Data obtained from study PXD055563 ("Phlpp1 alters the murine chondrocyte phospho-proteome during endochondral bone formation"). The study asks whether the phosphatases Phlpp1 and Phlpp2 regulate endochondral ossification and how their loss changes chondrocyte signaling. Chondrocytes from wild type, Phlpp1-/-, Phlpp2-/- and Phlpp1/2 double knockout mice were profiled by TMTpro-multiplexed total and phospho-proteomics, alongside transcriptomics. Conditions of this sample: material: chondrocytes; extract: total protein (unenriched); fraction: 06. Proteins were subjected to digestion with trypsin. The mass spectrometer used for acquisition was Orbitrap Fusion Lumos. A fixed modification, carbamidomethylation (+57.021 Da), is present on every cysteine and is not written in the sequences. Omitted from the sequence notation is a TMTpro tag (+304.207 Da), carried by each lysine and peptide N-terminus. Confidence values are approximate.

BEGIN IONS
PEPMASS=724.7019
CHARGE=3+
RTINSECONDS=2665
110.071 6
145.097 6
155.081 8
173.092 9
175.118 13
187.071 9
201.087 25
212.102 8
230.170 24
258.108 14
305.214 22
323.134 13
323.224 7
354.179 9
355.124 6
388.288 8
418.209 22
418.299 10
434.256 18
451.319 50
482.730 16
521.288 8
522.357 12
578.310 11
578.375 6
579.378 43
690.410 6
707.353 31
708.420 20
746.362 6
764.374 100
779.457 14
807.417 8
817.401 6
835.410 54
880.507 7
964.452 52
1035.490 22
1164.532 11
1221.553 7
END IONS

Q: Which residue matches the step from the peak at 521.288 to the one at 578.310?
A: Observed difference: 57.022. Matching residue: glycine (G). Residue mass: 57.021.

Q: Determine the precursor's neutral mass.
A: The m/z less the proton mass (1.00728), all multiplied by 3, is 2171.084 Da.

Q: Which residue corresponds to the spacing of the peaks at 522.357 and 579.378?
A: The two peaks differ by 57.021; this matches glycine (G), residue mass 57.021.

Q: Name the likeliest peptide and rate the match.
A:
- ESGEGAEAEGATAEGAK - 99%

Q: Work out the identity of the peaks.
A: 145.097 = int(AT-CO), 155.081 = int(AT-H2O), 173.092 = int(AT), 187.071 = int(GE), 201.087 = int(AE), 258.108 = int(EGA), 305.214 = whole tag, 434.256 = b1, 451.319 = y1, 521.288 = b2, 522.357 = y2, 578.310 = b3, 579.378 = y3, 690.410 = y4-H2O, 707.353 = b4, 708.420 = y4, 746.362 = b5-H2O, 764.374 = b5, 779.457 = y5, 807.417 = a6, 817.401 = b6-H2O, 835.410 = b6, 880.507 = y6, 964.452 = b7, 1035.490 = b8, 1164.532 = b9, 1221.553 = b10